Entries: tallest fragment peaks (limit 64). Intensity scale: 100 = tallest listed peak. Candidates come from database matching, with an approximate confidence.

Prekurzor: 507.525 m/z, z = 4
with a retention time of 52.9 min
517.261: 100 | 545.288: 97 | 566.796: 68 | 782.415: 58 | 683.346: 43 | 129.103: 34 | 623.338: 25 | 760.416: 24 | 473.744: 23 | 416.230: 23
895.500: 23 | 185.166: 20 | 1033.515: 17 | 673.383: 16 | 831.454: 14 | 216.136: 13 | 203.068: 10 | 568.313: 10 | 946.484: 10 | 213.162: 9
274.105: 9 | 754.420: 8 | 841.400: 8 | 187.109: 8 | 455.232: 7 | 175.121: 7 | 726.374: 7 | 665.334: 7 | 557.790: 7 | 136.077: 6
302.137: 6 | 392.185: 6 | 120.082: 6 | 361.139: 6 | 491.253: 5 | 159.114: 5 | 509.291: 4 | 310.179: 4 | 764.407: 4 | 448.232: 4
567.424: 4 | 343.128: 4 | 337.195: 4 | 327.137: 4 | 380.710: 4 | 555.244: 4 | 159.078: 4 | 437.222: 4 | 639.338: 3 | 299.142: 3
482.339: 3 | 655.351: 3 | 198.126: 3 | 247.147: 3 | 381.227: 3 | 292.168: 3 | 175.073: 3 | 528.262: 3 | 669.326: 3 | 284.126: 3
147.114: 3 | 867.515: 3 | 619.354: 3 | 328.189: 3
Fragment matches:
175.12 → y1
448.23 → y3
545.29 → y4
673.38 → y5
337.20 → y5++
760.42 → y6
380.71 → y6++
831.45 → y7
416.23 → y7++
946.48 → y8
473.74 → y8++
1033.52 → y9
517.26 → y9++
566.80 → y10++
623.34 → y11++
292.17 → b2
455.23 → b3
568.31 → b4
683.35 → b5
782.42 → b6
895.50 → b7
528.26 → y4-NH3
328.19 → y5-H2O++
557.79 → y10-H2O++
437.22 → b3-H2O
665.33 → b5-H2O
764.41 → b6-H2O
655.35 → a5
754.42 → a6
159.08 → internal AS
159.11 → internal VS-CO
175.07 → internal SD-CO
185.17 → internal VL-CO
187.11 → internal VS
198.13 → internal SK-H2O
203.07 → internal SD
213.16 → internal VL
216.14 → internal SK
274.11 → internal SDA
284.13 → internal VSD-H2O
299.14 → internal YY-CO
302.14 → internal VSD
327.14 → internal YY
361.14 → internal SDAS
392.19 → internal YLD
491.25 → internal YLDV
136.08 → immonium Y
Putative peptide: KYYLDVLVSDASKPSWR
Confidence: confident, 99%
Cleavages seen: 14 of 16 | Source protein: tRNA (guanine(10)-N(2))-methyltransferase TRMT11 (TRMT11, Q7Z4G4) | Order not fixed by the main ion series: K1-Y2, S15-W16

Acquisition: Organism: Homo sapiens. Ion dissociation was performed by HCD.